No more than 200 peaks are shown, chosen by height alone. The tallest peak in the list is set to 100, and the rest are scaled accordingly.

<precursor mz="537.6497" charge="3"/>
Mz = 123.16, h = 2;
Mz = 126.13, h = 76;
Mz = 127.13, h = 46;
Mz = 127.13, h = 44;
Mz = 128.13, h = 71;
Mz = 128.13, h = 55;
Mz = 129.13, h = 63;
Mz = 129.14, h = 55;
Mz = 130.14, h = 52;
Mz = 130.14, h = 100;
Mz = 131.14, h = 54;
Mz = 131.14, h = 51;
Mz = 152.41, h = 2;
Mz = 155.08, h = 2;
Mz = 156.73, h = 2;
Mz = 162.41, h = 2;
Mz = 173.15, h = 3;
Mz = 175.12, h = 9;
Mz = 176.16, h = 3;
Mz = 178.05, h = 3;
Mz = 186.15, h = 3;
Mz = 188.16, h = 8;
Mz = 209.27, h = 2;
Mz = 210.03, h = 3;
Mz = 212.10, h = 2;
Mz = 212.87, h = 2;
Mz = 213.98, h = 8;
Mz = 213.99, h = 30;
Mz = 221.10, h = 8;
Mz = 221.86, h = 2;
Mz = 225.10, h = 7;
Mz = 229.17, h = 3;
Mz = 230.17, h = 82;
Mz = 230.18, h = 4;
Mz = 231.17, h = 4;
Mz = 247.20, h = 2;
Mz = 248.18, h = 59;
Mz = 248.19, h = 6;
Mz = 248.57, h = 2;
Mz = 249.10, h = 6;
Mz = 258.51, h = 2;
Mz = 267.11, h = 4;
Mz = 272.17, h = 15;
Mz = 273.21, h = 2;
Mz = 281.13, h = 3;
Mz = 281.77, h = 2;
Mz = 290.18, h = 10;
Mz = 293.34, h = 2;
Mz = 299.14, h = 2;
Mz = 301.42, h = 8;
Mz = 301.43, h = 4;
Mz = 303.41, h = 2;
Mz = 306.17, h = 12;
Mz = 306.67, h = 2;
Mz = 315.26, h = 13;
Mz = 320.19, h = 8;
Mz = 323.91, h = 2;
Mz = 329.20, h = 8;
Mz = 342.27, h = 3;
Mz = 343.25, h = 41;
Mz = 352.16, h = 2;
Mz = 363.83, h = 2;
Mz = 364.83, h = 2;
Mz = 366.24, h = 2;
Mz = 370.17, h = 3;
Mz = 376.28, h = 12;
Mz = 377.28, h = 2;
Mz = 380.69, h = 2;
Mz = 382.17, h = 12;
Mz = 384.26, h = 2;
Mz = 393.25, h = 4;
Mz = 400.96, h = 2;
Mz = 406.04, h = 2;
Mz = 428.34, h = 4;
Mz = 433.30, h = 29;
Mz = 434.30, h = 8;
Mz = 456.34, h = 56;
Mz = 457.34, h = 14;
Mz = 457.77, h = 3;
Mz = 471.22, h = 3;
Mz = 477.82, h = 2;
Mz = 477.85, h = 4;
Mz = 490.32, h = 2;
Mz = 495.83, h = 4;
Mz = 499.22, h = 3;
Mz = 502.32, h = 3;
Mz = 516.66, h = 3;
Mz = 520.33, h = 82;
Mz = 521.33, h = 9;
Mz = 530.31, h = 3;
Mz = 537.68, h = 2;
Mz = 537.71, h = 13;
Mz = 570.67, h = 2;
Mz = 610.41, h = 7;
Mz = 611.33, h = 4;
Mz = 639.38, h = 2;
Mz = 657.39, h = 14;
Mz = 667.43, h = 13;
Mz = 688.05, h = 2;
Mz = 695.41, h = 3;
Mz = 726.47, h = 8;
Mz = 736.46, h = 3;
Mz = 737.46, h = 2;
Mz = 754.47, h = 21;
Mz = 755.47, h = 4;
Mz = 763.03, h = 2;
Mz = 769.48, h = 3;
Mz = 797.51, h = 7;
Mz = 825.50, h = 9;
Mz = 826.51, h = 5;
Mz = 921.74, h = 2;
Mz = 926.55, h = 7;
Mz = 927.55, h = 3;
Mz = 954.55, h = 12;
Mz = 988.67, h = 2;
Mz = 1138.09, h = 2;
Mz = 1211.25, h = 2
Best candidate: (tmt)-ILPGGSAEHSGK(tmt) (prob. 99%)
Modifications: a TMT 6/10/11-plex tag on the N-terminus and a TMT 6/10/11-plex tag on K12 | Share of listed intensity explained: 78% | Bond coverage: 10 of 11 | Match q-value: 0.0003 | Organism: Mus musculus | Measured neutral mass: 1609.927 Da | Stretches of unproven order: P3-G4
Fragment ions: 126.13 reporter, 127.13 reporter, 127.13 reporter, 128.13 reporter, 128.13 reporter, 129.13 reporter, 129.14 reporter, 130.14 reporter, 130.14 reporter, 131.14 reporter, 131.14 reporter, 155.08 internal-PG, 212.10 internal-PGG, 225.10 internal-HS, 230.17 whole tag, 231.17 whole tag isotope, 249.10 internal-EH-H2O, 267.11 internal-EH, 299.14 internal-PGGS, 315.26 a1, 320.19 y4-H2O++, 329.20 y4++, 343.25 b1, 370.17 internal-PGGSA, 376.28 y1, 377.28 y1 isotope, 428.34 a2, 433.30 y2, 434.30 y2 isotope, 456.34 b2, 457.34 b2 isotope, 499.22 internal-PGGSAE, 502.32 y3-H2O, 520.33 y3, 521.33 y3 isotope, 610.41 b4, 639.38 y4-H2O, 657.39 y4, 667.43 b5, 726.47 a6, 736.46 b6-H2O, 737.46 b6-H2O isotope, 754.47 b6, 755.47 b6 isotope, 797.51 a7, 825.50 b7, 826.51 b7 isotope, 926.55 a8, 927.55 a8 isotope, 954.55 b8

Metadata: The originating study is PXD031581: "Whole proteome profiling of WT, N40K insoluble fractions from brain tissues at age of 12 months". Species: Mus musculus. Conditions of this sample: run type: fraction series; material: hippocampus; time: 12 months of age; extract: RIPA-insoluble fraction (8 M urea, 2% SDS); tmt mix: wild type and N40K transgenic; fraction: 15. The protein sample was treated with trypsin for digestion. Spectra from Q Exactive HF, fragmentation method HCD.